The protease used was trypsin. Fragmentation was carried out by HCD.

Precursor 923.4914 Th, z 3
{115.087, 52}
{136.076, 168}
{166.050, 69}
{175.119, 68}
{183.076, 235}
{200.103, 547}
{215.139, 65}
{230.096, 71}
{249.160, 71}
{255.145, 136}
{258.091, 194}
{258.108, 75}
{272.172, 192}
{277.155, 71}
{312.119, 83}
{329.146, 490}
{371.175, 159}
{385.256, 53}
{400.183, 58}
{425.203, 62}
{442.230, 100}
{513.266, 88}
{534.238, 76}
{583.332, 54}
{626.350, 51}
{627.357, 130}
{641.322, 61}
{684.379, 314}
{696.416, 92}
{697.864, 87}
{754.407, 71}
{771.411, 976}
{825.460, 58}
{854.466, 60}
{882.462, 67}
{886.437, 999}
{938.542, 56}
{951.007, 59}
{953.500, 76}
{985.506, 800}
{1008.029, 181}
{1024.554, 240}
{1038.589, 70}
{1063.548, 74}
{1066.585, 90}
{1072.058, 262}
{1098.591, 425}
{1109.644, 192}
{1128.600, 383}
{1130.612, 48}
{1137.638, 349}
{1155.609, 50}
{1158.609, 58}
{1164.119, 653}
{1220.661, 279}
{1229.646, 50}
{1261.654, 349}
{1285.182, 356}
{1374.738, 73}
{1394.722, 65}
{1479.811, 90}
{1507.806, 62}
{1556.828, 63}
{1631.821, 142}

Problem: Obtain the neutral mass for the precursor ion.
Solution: Evaluating 3 × (m/z − 1.00728) gives 2767.452 Da.

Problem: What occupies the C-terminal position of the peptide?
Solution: Arginine (R)

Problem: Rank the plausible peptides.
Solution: AQEIALQNRLPC(+57.02)IYLVDSGGANLPR
Match probability: 0.99

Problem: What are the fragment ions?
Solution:
mz,ion
136.08,immonium Y
175.12,y1
183.08,b2-NH3
200.10,b2
230.10,int. PC(+57.02)-CO
255.15,y2-NH3
258.09,int. PC(+57.02)
258.11,int. QE
272.17,y2
277.16,y5-NH3 2+
312.12,b3-NH3
329.15,b3
371.18,int. LPC(+57.02)
385.26,y3
425.20,b4-NH3
442.23,b4
513.27,b5
534.24,int. PC(+57.02)IY
626.35,b6
627.36,y6
684.38,y7
697.86,b12 2+
754.41,b7
771.41,y8
886.44,y9
951.01,y17 2+
985.51,y10
1008.03,y18 2+
1024.55,b9
1063.55,y19-NH3 2+
1072.06,y19 2+
1098.59,y11
1109.64,a10
1128.60,y20 2+
1137.64,b10
1155.61,y21-NH3 2+
1164.12,y21 2+
1220.66,y22 2+
1261.65,y12
1285.18,y23 2+
1374.74,y13
1394.72,b12
1479.81,a13
1507.81,b13
1631.82,y15

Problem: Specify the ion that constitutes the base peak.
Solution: For m/z 886.437, the assignment is y9: the last 9 residues (DSGGANLPR), charge 1+.

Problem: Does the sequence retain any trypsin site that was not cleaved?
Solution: 1; cleavage was missed after R9.